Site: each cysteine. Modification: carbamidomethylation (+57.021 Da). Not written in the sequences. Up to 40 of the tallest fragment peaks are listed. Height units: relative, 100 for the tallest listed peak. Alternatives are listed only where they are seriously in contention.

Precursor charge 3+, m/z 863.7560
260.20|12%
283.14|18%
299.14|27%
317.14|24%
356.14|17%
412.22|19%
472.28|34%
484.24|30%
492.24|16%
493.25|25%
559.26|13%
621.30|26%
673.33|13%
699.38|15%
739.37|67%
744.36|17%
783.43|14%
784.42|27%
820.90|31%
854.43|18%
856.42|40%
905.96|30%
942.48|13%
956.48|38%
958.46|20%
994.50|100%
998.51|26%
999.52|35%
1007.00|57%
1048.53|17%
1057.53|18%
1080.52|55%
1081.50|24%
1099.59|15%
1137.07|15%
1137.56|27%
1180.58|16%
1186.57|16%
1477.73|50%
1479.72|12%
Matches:
1. TGASLM(+15.99)TTVAYPEEKPIYPEGYR - 99%
PTMs: oxidation on M6
Molecular formula: C116H177N27O38S
Precursor error: -0.3 ppm
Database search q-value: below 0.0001
Taxon: Myxococcus xanthus
Observed mass: 2588.246 Da
Residues whose order the peaks leave open: T1-A3, P12-K15, P16-Y18, P19-R23
Assignments: b(4)-H2O at 299.14; b(4) at 317.14; internal-PEE at 356.14; b(5)-H2O at 412.22; internal-PEEK at 484.24; b(6)-H2O at 559.26; y(5) at 621.30; y(12) 2+ at 739.37; y(13) 2+ at 820.90; y(14) 2+ at 856.42; y(15) 2+ at 905.96; y(16) 2+ at 956.48; y(8) at 994.50; y(17) 2+ at 1007.00; b(11)-CH4SO at 1048.53; y(18) 2+ at 1080.52; y(19) 2+ at 1137.07; y(20) 2+ at 1180.58; y(12) at 1477.73
Likely also present: EVAELEVDVAGETNPR, 2+, precursor 864.42. Ions: y(6) at 673.33; y(7) at 744.36; y(9) at 958.46; y(10) at 1057.53; y(11) at 1186.57

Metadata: This one is from Myxococcus xanthus DK 1622. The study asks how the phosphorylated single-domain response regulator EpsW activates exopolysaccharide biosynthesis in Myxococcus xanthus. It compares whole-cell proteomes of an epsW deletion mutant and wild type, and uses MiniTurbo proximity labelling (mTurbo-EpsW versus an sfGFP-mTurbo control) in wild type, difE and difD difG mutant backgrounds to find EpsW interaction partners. Experimental condition: strain: DK1622 background; material: cells. Proteins were cut into peptides with trypsin. Fragmentation was carried out by HCD, with Orbitrap Exploris 480 as the instrument.